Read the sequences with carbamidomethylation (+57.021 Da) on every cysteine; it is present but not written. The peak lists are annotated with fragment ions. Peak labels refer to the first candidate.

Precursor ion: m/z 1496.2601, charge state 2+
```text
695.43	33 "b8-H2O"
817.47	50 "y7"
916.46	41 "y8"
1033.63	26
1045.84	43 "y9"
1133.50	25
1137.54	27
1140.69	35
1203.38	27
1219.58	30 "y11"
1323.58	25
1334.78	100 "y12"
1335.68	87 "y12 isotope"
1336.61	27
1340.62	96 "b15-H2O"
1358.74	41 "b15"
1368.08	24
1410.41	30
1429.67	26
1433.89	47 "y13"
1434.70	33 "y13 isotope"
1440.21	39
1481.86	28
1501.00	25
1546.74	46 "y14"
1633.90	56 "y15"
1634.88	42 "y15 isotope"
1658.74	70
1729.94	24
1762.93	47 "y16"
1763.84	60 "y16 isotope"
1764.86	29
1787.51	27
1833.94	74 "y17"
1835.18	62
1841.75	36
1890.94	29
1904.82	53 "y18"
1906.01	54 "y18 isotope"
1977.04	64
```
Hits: {"TGPAATTLSDTAAAESLVDSSEVTVIGFFK(+6)": "90%"}
PTMs: a heavy SILAC label on K30; Theoretical neutral mass: 2990.5068 Da; Mass error: -0.4 ppm; Share of listed intensity explained: 59%; Source protein: Protein disulfide-isomerase (P4hb, P09103); Protein positions: 135-164; Taxon: Mus musculus

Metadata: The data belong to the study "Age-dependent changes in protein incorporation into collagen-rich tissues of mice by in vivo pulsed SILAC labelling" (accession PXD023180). Sampled organism(s): Mus musculus. Sample conditions: treatment: pulsed SILAC heavy lysine diet. Proteins were digested with trypsin. Acquired with CID fragmentation. Low-resolution MS/MS; allow 0.5 m/z on fragment masses.